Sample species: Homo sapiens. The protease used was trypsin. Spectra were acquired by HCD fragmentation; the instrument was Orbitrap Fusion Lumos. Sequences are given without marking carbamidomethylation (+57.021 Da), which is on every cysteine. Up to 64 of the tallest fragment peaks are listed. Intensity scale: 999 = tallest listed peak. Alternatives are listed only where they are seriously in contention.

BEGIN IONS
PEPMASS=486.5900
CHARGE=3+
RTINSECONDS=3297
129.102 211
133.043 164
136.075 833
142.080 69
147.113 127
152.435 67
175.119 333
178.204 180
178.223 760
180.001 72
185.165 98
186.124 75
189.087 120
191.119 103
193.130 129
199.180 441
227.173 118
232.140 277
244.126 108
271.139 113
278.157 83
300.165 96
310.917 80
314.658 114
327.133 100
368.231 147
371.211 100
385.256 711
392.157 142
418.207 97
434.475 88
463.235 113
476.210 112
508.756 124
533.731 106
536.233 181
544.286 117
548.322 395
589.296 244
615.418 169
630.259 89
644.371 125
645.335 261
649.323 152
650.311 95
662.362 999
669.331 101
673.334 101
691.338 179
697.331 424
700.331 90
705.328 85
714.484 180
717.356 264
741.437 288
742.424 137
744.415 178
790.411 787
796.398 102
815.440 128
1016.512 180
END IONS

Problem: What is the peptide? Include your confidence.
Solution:
1. GK(+114.04)YYAVNYPLR: near certain

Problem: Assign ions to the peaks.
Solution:
- y5, 662.362
- immonium Y, 136.075
- y3, 385.256
- b5, 697.331
- y4, 548.322
- y1, 175.119
- y5-NH3, 645.335
- y3-NH3, 368.231
- y3++, 193.130
- y7-NH3, 815.440
- b3, 463.235
- b6, 796.398
- a5, 669.331
- b2, 300.165

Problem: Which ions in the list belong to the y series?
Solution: y1, y3, y4 and y5.

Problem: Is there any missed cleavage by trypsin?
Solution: No missed sites.

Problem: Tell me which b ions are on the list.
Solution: b2, b3, b5 and b6.